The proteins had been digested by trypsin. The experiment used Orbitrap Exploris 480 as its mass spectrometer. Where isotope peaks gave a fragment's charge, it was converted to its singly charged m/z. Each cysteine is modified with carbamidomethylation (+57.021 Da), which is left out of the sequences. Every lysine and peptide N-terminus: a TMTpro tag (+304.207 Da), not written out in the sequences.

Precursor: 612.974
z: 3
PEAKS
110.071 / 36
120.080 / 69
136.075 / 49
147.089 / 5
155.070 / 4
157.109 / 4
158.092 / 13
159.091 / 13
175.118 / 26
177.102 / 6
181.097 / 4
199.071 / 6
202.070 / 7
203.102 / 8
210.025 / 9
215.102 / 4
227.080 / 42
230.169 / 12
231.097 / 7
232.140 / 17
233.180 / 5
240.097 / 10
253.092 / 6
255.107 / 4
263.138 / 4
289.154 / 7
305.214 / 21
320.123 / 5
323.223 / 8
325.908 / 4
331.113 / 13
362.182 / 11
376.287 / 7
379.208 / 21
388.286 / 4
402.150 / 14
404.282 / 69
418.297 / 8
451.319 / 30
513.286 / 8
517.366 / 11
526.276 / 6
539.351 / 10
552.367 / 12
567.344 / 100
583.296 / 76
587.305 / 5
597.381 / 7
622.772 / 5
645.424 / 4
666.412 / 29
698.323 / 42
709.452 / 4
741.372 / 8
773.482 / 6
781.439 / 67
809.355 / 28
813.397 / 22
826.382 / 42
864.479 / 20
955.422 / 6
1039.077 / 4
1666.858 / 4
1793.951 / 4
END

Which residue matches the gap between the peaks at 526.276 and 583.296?
It works out to 57.020, which fits glycine (G) (residue mass 57.021).

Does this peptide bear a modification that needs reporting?
No modifications to list.

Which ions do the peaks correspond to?
Imm-F = 120.080, Imm-Y = 136.075, y1-H2O = 157.109, y1-NH3 = 158.092, y1 = 175.118, internal TE-CO = 203.102, internal VD = 215.102, internal TE = 231.097, y2 = 232.140, internal YV = 263.138, whole tag = 305.214, internal DGF = 320.123, y3-NH3 = 362.182, a1 = 376.287, y3 = 379.208, b1 = 404.282, y4 = 526.276, a2 = 539.351, b2 = 567.344, y5 = 583.296, b3 = 666.412, y6 = 698.323, b4 = 781.439, y7-NH3 = 809.355, y7 = 826.382, b5-H2O = 864.479, y8 = 955.422

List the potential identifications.
VYVDTEQDGFFGR (prob. 99%)

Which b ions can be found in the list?
b1, b2, b3 and b4.

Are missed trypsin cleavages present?
No missed cleavages.